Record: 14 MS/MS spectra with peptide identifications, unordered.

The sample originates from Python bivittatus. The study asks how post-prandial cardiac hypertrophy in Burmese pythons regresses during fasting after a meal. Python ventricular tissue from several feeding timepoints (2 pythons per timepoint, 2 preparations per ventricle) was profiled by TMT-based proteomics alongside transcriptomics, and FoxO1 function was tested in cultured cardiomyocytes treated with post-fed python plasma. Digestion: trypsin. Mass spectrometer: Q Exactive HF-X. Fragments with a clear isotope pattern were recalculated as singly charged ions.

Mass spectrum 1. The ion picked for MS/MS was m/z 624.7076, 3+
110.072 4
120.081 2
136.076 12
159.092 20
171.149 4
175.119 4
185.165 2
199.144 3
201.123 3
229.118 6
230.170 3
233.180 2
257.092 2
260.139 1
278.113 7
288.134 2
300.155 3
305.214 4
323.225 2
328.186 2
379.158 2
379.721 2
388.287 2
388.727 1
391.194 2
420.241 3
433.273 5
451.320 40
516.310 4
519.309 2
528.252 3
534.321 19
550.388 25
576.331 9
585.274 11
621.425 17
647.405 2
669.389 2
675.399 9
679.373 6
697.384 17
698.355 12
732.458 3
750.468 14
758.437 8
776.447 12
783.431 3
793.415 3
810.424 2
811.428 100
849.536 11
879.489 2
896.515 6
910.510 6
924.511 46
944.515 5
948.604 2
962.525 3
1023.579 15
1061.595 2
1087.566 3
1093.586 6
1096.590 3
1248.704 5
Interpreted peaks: 136.076 is immonium Y, 171.149 is internal VV-CO, 199.144 is internal VV, 201.123 is internal VE-CO, 229.118 is internal VE, 278.113 is internal YN, 300.155 is internal VEA, 305.214 is cleaved tag, 328.186 is internal VVE, 379.158 is internal TYN, 433.273 is b2, 451.320 is y1, 516.310 is b3-H2O, 534.321 is b3, 550.388 is y2, 621.425 is y3, 669.389 is a4, 679.373 is b4-H2O, 697.384 is b4, 732.458 is y4-H2O, 750.468 is y4, 783.431 is a5, 793.415 is b5-H2O, 811.428 is b5, 849.536 is y5, 896.515 is a6, 924.511 is b6, 948.604 is y6, 1023.579 is b7
Best hit: [TMTpro]-GATYNIVVEAVK[TMTpro] (99%)

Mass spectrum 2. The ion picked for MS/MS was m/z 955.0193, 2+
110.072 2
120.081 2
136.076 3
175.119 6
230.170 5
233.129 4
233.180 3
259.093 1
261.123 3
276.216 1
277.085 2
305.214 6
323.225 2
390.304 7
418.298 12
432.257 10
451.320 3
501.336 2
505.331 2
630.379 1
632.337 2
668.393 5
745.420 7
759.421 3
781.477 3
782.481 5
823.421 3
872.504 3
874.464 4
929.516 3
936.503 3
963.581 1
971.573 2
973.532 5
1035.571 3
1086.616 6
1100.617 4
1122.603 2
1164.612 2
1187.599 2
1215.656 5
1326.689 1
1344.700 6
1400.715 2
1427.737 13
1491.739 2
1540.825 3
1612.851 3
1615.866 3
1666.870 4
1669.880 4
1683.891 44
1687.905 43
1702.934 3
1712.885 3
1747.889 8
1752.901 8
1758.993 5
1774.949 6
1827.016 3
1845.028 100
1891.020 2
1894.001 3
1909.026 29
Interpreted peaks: 175.119 is y1, 305.214 is cleaved tag, 390.304 is a1, 418.298 is b1, 432.257 is y4, 501.336 is b2-CH4SO, 630.379 is b3-CH4SO, 632.337 is y6, 745.420 is y7, 759.421 is b4-CH4SO, 823.421 is b4, 872.504 is b5-CH4SO, 874.464 is y8, 936.503 is b5, 971.573 is b6-CH4SO, 973.532 is y9, 1035.571 is b6, 1086.616 is y10, 1100.617 is b7-CH4SO, 1164.612 is b7, 1215.656 is y11, 1326.689 is y12-H2O, 1344.700 is y12, 1427.737 is y13-CH4SO, 1491.739 is y13, 1909.026 is p
Best hit: [TMTpro]-LM[Oxidation]EEIVELAESGIR (99%)

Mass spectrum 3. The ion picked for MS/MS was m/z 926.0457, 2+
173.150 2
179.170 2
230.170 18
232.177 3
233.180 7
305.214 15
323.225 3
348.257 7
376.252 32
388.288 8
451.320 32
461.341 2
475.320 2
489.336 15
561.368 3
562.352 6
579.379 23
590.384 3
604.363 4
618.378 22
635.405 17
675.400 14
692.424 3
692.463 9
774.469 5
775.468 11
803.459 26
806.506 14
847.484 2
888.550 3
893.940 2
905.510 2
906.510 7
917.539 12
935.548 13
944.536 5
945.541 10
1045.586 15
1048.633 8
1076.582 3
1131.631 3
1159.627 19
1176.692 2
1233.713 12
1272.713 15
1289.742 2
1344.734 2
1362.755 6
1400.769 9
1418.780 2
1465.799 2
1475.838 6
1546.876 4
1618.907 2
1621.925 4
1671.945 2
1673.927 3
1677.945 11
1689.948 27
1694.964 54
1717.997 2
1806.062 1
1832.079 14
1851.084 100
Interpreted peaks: 305.214 is cleaved tag, 348.257 is a1, 376.252 is b1, 451.320 is y1, 461.341 is a2, 489.336 is b2, 561.368 is y2-H2O, 562.352 is y2-NH3, 579.379 is y2, 590.384 is a3, 618.378 is b3, 675.400 is b4, 692.463 is y3, 775.468 is a5, 803.459 is b5, 806.506 is y4, 917.539 is p-NH3^2, 935.548 is y5, 1045.586 is b7, 1048.633 is y6, 1131.631 is a8, 1159.627 is b8, 1176.692 is y7, 1233.713 is y8, 1272.713 is b9, 1344.734 is y9-H2O, 1362.755 is y9, 1400.769 is b10, 1475.838 is y10, 1851.084 is p
Best hit: [TMTpro]-ALEGQIENIQK[TMTpro] (99%)

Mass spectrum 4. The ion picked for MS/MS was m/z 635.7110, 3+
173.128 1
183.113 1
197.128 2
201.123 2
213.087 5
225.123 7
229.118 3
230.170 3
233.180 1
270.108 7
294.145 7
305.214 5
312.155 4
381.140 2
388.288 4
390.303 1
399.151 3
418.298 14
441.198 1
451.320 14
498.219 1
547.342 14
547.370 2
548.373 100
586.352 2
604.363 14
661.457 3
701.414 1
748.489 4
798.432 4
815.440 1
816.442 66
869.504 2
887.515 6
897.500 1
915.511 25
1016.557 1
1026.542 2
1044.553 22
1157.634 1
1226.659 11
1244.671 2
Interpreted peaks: 173.128 is internal LS-CO, 183.113 is internal LS-H2O, 201.123 is internal LS, 213.087 is internal PD, 229.118 is internal VE, 270.108 is internal GPD, 305.214 is cleaved tag, 312.155 is internal PDV, 390.303 is a1, 399.151 is internal EGPD, 418.298 is b1, 441.198 is internal PDVE, 451.320 is y1, 547.342 is b2, 548.373 is y2, 586.352 is b3-H2O, 604.363 is b3, 661.457 is y3, 701.414 is b4, 748.489 is y4, 798.432 is b5-H2O, 816.442 is b5, 887.515 is a6, 897.500 is b6-H2O, 915.511 is b6, 1016.557 is a7, 1026.542 is b7-H2O, 1044.553 is b7, 1157.634 is b8, 1226.659 is b9-H2O, 1244.671 is b9
Best hit: [TMTpro]-LEGPDVELSLPK[TMTpro] (99%)

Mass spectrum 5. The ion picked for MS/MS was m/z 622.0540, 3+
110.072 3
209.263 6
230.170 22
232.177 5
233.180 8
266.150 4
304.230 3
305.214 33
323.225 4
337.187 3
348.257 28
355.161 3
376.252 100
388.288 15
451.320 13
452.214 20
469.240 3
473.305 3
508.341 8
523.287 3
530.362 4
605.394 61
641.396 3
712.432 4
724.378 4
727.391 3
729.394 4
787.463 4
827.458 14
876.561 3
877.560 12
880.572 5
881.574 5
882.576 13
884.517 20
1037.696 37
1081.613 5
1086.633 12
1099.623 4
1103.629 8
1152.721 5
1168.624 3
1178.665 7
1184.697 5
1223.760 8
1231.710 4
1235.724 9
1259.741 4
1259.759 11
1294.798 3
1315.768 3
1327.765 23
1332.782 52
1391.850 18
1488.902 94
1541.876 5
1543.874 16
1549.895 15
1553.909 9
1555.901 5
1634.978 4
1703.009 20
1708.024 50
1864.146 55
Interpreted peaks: 266.150 is internal PPA, 305.214 is cleaved tag, 337.187 is internal PPAA, 348.257 is a1, 355.161 is internal PAAD, 376.252 is b1, 451.320 is y1, 452.214 is internal PPAAD, 473.305 is b2, 508.341 is y2, 530.362 is internal K[TMTpro]P, 605.394 is y3, 641.396 is b4, 712.432 is b5, 787.463 is internal PAADK[TMTpro], 827.458 is b6, 884.517 is internal PPAADK[TMTpro], 1037.696 is y4, 1152.721 is y5, 1223.760 is y6, 1259.759 is b7, 1294.798 is y7, 1391.850 is y8, 1488.902 is y9, 1864.146 is p
Best hit: [TMTpro]-APPAADK[TMTpro]PGK[TMTpro] (99%)

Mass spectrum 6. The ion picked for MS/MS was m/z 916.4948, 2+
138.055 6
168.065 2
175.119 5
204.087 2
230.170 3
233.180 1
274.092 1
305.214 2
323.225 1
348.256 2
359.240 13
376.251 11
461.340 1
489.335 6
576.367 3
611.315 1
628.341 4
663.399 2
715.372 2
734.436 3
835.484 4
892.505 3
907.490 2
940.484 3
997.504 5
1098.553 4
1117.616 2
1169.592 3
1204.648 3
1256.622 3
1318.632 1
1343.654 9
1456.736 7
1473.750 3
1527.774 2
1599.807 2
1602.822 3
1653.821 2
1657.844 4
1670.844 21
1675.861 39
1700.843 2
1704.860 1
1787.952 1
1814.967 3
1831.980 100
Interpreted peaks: 175.119 is y1, 305.214 is cleaved tag, 348.256 is a1, 359.240 is y3, 376.251 is b1, 461.340 is a2, 489.335 is b2, 576.367 is b3, 611.315 is y6-NH3, 628.341 is y6, 663.399 is b4, 715.372 is y7, 734.436 is b5, 835.484 is b6, 892.505 is b7, 907.490 is p-H2O^2, 940.484 is y9, 997.504 is y10, 1098.553 is y11, 1117.616 is b9, 1169.592 is y12, 1204.648 is b10, 1256.622 is y13, 1343.654 is y14, 1456.736 is y15, 1473.750 is b13, 1831.980 is p
Best hit: [TMTpro]-AISSATGPQSPGDALR (99%)

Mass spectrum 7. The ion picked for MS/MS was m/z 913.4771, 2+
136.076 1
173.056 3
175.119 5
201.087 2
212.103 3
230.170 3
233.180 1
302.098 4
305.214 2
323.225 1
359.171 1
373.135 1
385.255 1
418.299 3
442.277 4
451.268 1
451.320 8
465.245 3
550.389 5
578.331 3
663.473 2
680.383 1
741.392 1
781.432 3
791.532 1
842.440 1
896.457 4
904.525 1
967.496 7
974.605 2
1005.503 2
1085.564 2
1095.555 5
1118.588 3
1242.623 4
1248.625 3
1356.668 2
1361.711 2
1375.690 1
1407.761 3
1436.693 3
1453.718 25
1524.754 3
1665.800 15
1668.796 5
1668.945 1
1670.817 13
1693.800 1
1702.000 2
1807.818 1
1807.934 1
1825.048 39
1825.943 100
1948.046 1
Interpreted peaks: 136.076 is immonium Y, 175.119 is y1, 305.214 is cleaved tag, 451.268 is y3, 465.245 is b1, 578.331 is b2, 741.392 is b3, 842.440 is b4, 967.496 is y7-NH3, 1005.503 is b5, 1085.564 is y8, 1118.588 is b6, 1248.625 is y9, 1361.711 is y10, 1375.690 is b8, 1825.943 is p
Best hit: [TMTpro]-C[Carbamidomethyl]IYTYIQELYR (90%)

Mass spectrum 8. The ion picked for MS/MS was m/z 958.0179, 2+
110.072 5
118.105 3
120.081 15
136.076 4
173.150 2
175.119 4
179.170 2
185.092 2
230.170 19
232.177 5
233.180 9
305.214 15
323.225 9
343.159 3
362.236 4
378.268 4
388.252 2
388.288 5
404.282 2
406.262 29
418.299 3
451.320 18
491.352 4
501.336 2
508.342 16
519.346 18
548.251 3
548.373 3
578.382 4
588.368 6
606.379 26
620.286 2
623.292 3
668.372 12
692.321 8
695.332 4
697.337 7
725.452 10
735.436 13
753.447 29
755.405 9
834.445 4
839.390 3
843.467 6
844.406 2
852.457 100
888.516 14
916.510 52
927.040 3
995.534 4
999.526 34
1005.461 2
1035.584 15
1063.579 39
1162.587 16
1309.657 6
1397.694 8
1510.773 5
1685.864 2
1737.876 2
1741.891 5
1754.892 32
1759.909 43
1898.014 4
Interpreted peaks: 120.081 is immonium F, 136.076 is immonium Y, 185.092 is internal PS, 305.214 is cleaved tag, 378.268 is a1, 406.262 is b1, 451.320 is y1, 491.352 is a2, 501.336 is b2-H2O, 508.342 is y2, 519.346 is b2, 578.382 is a3, 588.368 is b3-H2O, 606.379 is b3, 668.372 is y3, 725.452 is a4, 735.436 is b4-H2O, 753.447 is b4, 755.405 is y4, 834.445 is y5-H2O, 852.457 is y5, 888.516 is a5, 916.510 is b5, 999.526 is y6, 1035.584 is a6, 1063.579 is b6, 1162.587 is y7, 1309.657 is y8
Best hit: [TMTpro]-TLSFYFPSC[Carbamidomethyl]GK[TMTpro] (99%)

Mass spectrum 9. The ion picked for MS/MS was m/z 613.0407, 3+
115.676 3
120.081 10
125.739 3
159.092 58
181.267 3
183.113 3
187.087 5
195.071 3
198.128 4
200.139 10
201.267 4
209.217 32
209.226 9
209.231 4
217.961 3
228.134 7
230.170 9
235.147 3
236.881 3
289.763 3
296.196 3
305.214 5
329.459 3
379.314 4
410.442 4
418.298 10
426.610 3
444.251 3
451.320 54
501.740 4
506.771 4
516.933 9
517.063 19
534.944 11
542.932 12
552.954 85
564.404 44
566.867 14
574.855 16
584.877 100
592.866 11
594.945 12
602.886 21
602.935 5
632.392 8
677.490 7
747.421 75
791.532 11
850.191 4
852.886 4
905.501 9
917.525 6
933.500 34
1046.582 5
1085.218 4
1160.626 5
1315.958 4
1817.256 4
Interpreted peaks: 159.092 is immonium W, 305.214 is cleaved tag, 418.298 is b1, 451.320 is y1, 564.404 is y2, 632.392 is b3, 677.490 is y3, 747.421 is b4, 791.532 is y4, 905.501 is a5, 933.500 is b5, 1046.582 is b6, 1160.626 is b7
Best hit: [TMTpro]-IVDDWLNLLK[TMTpro] (99%)

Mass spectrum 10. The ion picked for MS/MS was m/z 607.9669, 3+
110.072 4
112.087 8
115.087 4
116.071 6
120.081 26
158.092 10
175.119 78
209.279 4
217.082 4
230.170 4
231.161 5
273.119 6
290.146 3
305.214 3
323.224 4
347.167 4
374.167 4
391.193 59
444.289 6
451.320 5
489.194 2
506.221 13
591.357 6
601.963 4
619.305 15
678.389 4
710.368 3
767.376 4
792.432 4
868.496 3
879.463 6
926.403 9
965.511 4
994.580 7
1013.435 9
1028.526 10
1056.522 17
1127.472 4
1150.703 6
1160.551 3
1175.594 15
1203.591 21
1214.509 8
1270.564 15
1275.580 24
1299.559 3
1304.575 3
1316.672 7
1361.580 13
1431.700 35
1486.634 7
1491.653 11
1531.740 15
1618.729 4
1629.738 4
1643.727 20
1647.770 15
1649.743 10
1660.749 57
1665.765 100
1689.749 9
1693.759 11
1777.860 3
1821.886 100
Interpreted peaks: 112.087 is immonium R-NH3, 120.081 is immonium F, 158.092 is y1-NH3, 175.119 is y1, 217.082 is internal DT, 231.161 is b1^2, 273.119 is y2-NH3, 290.146 is y2, 305.214 is cleaved tag, 374.167 is y3-NH3, 391.193 is y3, 489.194 is y4-NH3, 506.221 is y4, 591.357 is b2-NH3, 601.963 is p-H2O^3, 619.305 is y5, 678.389 is b3-NH3, 792.432 is b4-NH3, 879.463 is b5-NH3, 926.403 is y7, 1013.435 is y8, 1028.526 is a6, 1056.522 is b6, 1127.472 is y9, 1175.594 is a7, 1203.591 is b7, 1214.509 is y10, 1316.672 is b8, 1361.580 is y11, 1431.700 is b9, 1647.770 is b11, 1821.886 is p
Best hit: [TMTpro]-RFSNSC[Carbamidomethyl]FLDTDR (99%)

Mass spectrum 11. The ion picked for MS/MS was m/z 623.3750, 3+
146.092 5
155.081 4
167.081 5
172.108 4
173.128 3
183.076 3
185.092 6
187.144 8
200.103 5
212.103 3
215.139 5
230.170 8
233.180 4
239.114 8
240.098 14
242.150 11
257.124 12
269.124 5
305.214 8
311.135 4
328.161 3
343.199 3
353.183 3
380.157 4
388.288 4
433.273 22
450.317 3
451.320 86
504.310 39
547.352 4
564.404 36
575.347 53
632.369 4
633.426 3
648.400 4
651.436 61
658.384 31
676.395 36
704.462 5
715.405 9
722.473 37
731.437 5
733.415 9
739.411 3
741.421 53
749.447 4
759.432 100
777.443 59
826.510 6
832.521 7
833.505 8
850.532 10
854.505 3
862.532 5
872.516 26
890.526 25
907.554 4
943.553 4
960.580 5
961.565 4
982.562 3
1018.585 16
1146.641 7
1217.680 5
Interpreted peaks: 172.108 is internal QA-CO, 187.144 is internal TL-CO, 200.103 is internal QA, 215.139 is internal TL, 242.150 is internal LQ, 257.124 is internal QQ, 305.214 is cleaved tag, 328.161 is internal QQA, 343.199 is internal TLQ, 433.273 is b1, 451.320 is y1, 504.310 is b2, 547.352 is a3, 564.404 is y2, 575.347 is b3, 633.426 is y3-H2O, 648.400 is a4, 651.436 is y3, 658.384 is b4-H2O, 676.395 is b4, 704.462 is y4-H2O, 722.473 is y4, 749.447 is a5, 759.432 is b5-H2O, 777.443 is b5, 832.521 is y5-H2O, 833.505 is y5-NH3, 850.532 is y5, 862.532 is a6, 872.516 is b6-H2O, 890.526 is b6, 960.580 is y6-H2O, 961.565 is y6-NH3, 1018.585 is b7, 1146.641 is b8, 1217.680 is b9
Best hit: [TMTpro]-QAATTLQQASLK[TMTpro] (99%)

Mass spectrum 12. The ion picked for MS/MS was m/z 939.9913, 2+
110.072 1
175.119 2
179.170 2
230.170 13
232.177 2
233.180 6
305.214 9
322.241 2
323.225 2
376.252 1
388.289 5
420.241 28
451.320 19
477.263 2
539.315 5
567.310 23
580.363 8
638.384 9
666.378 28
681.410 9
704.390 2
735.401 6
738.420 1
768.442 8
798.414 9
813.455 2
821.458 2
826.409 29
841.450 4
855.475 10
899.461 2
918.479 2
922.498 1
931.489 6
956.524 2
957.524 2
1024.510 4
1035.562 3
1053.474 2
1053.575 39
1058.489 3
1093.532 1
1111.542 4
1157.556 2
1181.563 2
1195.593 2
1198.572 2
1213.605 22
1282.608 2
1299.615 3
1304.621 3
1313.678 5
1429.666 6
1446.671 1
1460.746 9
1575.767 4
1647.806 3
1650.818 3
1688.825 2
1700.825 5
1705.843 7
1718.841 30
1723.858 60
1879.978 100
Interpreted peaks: 305.214 is cleaved tag, 420.241 is b1, 451.320 is y1, 539.315 is a2, 567.310 is b2, 580.363 is y2, 638.384 is a3, 666.378 is b3, 681.410 is y3, 768.442 is y4, 798.414 is a4, 826.409 is b4, 855.475 is y5, 956.524 is y6, 957.524 is y6 iso1, 1024.510 is b6, 1035.562 is y7-H2O, 1053.575 is y7, 1093.532 is b7-H2O, 1111.542 is b7, 1195.593 is y8-H2O, 1198.572 is b8, 1213.605 is y8, 1299.615 is b9
Best hit: [TMTpro]-DFVC[Carbamidomethyl]PTSSTEK[TMTpro] (99%)

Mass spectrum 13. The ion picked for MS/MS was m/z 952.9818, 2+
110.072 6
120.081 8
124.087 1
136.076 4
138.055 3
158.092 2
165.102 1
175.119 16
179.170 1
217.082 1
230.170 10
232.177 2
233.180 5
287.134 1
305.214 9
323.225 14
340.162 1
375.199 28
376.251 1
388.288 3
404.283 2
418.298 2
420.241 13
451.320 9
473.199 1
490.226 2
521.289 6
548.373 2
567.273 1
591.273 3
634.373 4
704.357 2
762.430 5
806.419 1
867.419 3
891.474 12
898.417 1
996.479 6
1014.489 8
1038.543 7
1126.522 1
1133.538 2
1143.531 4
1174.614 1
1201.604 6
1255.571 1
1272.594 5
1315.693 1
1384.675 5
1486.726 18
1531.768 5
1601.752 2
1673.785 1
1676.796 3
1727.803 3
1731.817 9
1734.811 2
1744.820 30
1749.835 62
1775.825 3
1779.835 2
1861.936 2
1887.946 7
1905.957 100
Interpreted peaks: 120.081 is immonium F, 136.076 is immonium Y, 158.092 is y1-NH3, 175.119 is y1, 287.134 is y2-NH3, 305.214 is cleaved tag, 375.199 is y3, 420.241 is b1, 473.199 is y4-NH3, 490.226 is y4, 521.289 is b2, 591.273 is y5, 634.373 is b3, 704.357 is y6, 762.430 is b4, 867.419 is y7, 891.474 is b5, 996.479 is y8-H2O, 1014.489 is y8, 1038.543 is b6, 1143.531 is y9, 1201.604 is b7, 1384.675 is y11
Best hit: [TMTpro]-DTLQEFYLTDAER (99%)

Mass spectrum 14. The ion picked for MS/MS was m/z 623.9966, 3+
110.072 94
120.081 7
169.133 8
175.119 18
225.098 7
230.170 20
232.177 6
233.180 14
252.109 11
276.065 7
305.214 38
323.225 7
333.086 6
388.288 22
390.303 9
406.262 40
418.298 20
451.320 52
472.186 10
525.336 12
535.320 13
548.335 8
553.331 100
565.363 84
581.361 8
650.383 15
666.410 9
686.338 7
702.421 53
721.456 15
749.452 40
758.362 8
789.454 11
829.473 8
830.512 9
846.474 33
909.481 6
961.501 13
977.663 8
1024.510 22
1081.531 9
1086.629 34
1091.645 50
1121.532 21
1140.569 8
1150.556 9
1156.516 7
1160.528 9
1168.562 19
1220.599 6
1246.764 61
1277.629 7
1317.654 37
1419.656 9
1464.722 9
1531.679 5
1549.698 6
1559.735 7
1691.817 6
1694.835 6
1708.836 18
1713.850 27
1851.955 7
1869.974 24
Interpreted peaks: 110.072 is immonium H, 120.081 is immonium F, 225.098 is internal SH, 252.109 is internal HN, 276.065 is internal C[Carbamidomethyl]D, 305.214 is cleaved tag, 333.086 is internal C[Carbamidomethyl]DG, 406.262 is b1, 451.320 is y1, 472.186 is internal PVC[Carbamidomethyl]D, 525.336 is a2, 535.320 is b2-H2O, 548.335 is y2-NH3, 553.331 is b2, 565.363 is y2, 650.383 is b3, 702.421 is y3, 721.456 is a4, 749.452 is b4, 789.454 is y4, 846.474 is y5, 909.481 is b5, 961.501 is y6, 1024.510 is b6, 1081.531 is b7, 1121.532 is y7, 1140.569 is a8, 1150.556 is b8-H2O, 1168.562 is b8, 1220.599 is y8, 1317.654 is y9, 1419.656 is b10, 1464.722 is y10, 1869.974 is p
Best hit: [TMTpro]-TFPVC[Carbamidomethyl]DGSHNK[TMTpro] (99%)